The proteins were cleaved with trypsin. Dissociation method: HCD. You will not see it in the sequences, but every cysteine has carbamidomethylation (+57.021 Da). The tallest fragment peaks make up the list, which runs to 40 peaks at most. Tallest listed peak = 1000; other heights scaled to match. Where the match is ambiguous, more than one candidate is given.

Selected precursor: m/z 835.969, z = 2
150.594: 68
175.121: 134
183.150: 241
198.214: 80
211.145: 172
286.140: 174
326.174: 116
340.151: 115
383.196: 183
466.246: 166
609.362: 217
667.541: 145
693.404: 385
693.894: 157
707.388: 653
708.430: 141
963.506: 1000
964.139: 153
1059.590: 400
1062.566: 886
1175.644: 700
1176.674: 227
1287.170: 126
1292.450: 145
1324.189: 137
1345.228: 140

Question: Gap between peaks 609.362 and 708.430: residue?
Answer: The residue mass of valine (V) is 99.068, which matches the gap of 99.068.

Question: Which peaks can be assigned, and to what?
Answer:
175.121,y1 +R
466.246,y4 +GSF
707.388,y7 +GAL
963.506,y9 +QQ
1062.566,y10 +V
1175.644,y11 +L
693.404,y13²⁺ +PI
286.140,b3 +AVD
383.196,b4 +P
609.362,b6 +IL
708.430,b7 +V
183.150,int PI-CO
211.145,int PI
326.174,int DPI

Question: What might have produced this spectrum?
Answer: AVDPILVQQGALGSFR
Estimated confidence: 99%